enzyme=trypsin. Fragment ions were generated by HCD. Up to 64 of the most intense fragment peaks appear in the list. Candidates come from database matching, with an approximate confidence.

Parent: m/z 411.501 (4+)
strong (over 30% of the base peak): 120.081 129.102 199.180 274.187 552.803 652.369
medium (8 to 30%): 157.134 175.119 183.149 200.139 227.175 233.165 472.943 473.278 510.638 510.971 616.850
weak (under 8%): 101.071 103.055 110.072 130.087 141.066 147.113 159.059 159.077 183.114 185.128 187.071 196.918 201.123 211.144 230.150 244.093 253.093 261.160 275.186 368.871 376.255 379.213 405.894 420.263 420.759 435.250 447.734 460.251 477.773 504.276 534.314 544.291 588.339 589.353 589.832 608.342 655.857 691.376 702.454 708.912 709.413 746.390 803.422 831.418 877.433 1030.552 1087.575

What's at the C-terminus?
Arginine, written R.

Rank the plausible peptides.
ILIAKPIMFRGEVR (secure)

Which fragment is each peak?
y1 = 175.12; y2 = 274.19; y4 = 460.25; y7++ = 447.73; y8++ = 504.28; y9++ = 552.80; y9+++ = 368.87; y10++ = 616.85; y11++ = 652.37; y11+++ = 435.25; y12++ = 708.91; y12+++ = 472.94; y13+++ = 510.64; b2 = 227.18; y6-NH3 = 746.39; y7-NH3 = 877.43; y9-NH3 = 1087.58; y9-NH3++ = 544.29; y10-NH3++ = 608.34; a2 = 199.18; int IA-CO = 157.13; int GE-CO = 159.08; int PI-CO = 183.15; int IA = 185.13; int GE = 187.07; int AK = 200.14; int PI = 211.14; F immonium = 120.08; y12+++ isotope = 473.28; y13+++ isotope = 510.97; y12++ isotope = 709.41